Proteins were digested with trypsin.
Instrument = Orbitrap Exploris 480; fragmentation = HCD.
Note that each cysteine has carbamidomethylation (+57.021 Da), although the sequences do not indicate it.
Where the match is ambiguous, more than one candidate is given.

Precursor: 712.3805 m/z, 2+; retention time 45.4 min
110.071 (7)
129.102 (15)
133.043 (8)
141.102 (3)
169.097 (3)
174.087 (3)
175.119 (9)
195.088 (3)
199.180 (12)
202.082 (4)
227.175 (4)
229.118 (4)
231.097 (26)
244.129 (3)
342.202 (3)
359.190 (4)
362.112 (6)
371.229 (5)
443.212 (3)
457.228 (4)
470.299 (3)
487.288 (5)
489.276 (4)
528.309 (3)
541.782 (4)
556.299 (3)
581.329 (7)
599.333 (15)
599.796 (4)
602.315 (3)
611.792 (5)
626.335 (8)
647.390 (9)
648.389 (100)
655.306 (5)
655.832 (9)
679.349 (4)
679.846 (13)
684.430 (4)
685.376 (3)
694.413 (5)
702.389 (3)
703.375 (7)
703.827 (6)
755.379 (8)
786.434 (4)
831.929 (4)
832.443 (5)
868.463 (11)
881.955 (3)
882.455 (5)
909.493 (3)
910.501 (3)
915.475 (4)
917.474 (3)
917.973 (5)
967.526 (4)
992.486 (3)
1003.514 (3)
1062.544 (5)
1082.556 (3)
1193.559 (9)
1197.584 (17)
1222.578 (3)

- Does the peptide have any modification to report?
  No, none.

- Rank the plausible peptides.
  IIDDVLEHGKER
Probability: 0.99
Lower-ranked matches: nothing close

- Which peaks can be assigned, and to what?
  175.119	y1
489.276	y4
626.335	y5
755.379	y6
868.463	y7
967.526	y8
1082.556	y9
541.782	y9^2
1197.584	y10
655.832	y11^2
227.175	b2
342.202	b3
457.228	b4
556.299	b5
917.474	b8-H2O
199.180	a2
703.375	precursor-H2O^2
443.212	int(IDDV)
110.071	immonium H
Looks chimeric with: NSCFEALDKKPD/2 at m/z 712.33, with b2 202.082, y2 231.097, y3 359.190, b3 362.112, y4 487.288, y5 602.315, y7 786.434, y8 915.475, y9 1062.544, b10 1193.559, y10 1222.578